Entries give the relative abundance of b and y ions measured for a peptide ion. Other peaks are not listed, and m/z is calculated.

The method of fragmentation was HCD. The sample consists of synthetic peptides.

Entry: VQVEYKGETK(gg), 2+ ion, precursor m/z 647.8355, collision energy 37
[228.1343, 999] b2
[261.1557, 280] y1
[327.2027, 90] b3
[362.2034, 300] y2
[456.2453, 50] b4
[491.2460, 80] y3
[548.2675, 180] y4
[676.3624, 270] y5
[804.4250, 20] b7
[839.4258, 260] y6
[933.4677, 30] b8
[968.4683, 220] y7
[1067.5367, 290] y8

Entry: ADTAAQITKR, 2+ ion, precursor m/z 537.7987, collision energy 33
[175.1190, 330] y1
[187.0713, 240] b2
[288.1190, 310] b3
[303.2139, 70] y2
[358.7243, 190] y6 2+
[359.1561, 90] b4
[394.2429, 150] y7 2+
[404.2616, 230] y3
[430.1932, 100] b5
[444.7667, 639] y8 2+
[502.2802, 220] y9 2+
[517.3456, 360] y4
[645.4042, 529] y5
[716.4413, 999] y6
[787.4785, 509] y7
[888.5261, 290] y8

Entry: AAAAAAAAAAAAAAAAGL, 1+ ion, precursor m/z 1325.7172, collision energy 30
[285.1557, 70] b4
[356.1928, 170] b5
[427.2299, 400] b6
[498.2671, 539] b7
[569.3042, 749] b8
[640.3413, 999] b9
[711.3784, 859] b10
[782.4155, 679] b11
[853.4526, 559] b12
[924.4897, 220] b13
[995.5269, 110] b14

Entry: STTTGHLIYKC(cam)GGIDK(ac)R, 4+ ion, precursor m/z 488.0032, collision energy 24
[189.0870, 140] b2
[345.2245, 80] y2
[424.2082, 30] y7 2+
[460.2514, 40] y3
[487.7507, 60] b9 2+
[488.2556, 180] y8 2+
[501.2697, 30] y12 3+
[520.2768, 60] y13 3+
[553.9594, 160] y14 3+
[569.7873, 60] y9 2+
[587.6419, 999] y15 3+
[621.3245, 110] y16 3+
[626.3293, 80] y10 2+
[630.3569, 10] y5
[682.8714, 60] y11 2+
[687.3784, 40] y6
[779.9116, 30] y13 2+
[847.4091, 40] y7

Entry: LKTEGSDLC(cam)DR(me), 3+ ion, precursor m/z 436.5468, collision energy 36
[189.1346, 450] y1
[232.5997, 30] y3 2+
[242.1863, 100] b2
[289.1418, 10] y4 2+
[304.1616, 320] y2
[343.2340, 30] b3
[464.1922, 999] y3
[472.2766, 10] b4
[560.2530, 10] b10 2+
[577.2762, 240] y4
[692.3032, 90] y5
[731.3570, 140] b7
[836.3567, 40] y7
[965.3993, 10] y8
[1066.4470, 10] y9

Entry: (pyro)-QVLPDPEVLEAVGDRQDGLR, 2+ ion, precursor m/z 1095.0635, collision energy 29
[175.1190, 30] y1
[345.2245, 160] y3
[543.7861, 30] y10 2+
[714.3837, 30] y13 2+
[744.4111, 40] y6
[827.4314, 999] y15 2+
[933.4713, 10] y17 2+
[1086.5651, 30] y10
[1844.9025, 20] b17

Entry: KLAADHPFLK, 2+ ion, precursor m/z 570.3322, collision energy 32
[147.1128, 323] y1
[242.1863, 147] b2
[260.1969, 191] y2
[313.2234, 44] b3
[407.2653, 73] y3
[414.2242, 29] y7 2+
[440.7374, 132] b8 2+
[449.7427, 44] y8 2+
[497.2794, 73] b9 2+
[499.2875, 103] b5
[504.3181, 514] y4
[506.2847, 132] y9 2+
[636.3464, 220] b6
[641.3770, 250] y5
[756.4039, 103] y6
[827.4410, 191] y7
[880.4676, 162] b8
[898.4781, 999] y8
[993.5516, 132] b9
[1011.5622, 485] y9

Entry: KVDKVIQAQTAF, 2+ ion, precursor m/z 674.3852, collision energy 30
[166.0863, 899] y1
[228.1707, 290] b2
[237.1234, 549] y2
[338.1711, 649] y3
[343.1976, 450] b3
[441.7740, 370] b8 2+
[466.2296, 210] y4
[471.2926, 589] b4
[505.8033, 310] b9 2+
[537.2667, 170] y5
[556.3271, 929] b10 2+
[570.3610, 619] b5
[591.8457, 989] b11 2+
[683.4450, 849] b6
[778.4094, 170] y7
[811.5036, 949] b7
[882.5407, 999] b8
[1010.5993, 979] b9
[1111.6470, 300] b10

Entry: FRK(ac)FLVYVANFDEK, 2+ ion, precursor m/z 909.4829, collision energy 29
[147.1128, 420] y1
[276.1554, 999] y2
[304.1768, 80] b2
[391.1823, 460] y3
[498.7869, 200] b7 2+
[538.2507, 500] y4
[583.8397, 90] b9 2+
[652.2937, 400] y5
[714.3953, 90] b11 2+
[723.3308, 639] y6
[734.4348, 200] b5
[822.3992, 110] y7
[833.5032, 679] b6
[985.4625, 250] y8
[996.5665, 569] b7
[1084.5310, 70] y9
[1095.6350, 649] b8
[1166.6721, 509] b9
[1280.7150, 450] b10
[1427.7834, 120] b11
[1542.8103, 519] b12
[1671.8529, 90] b13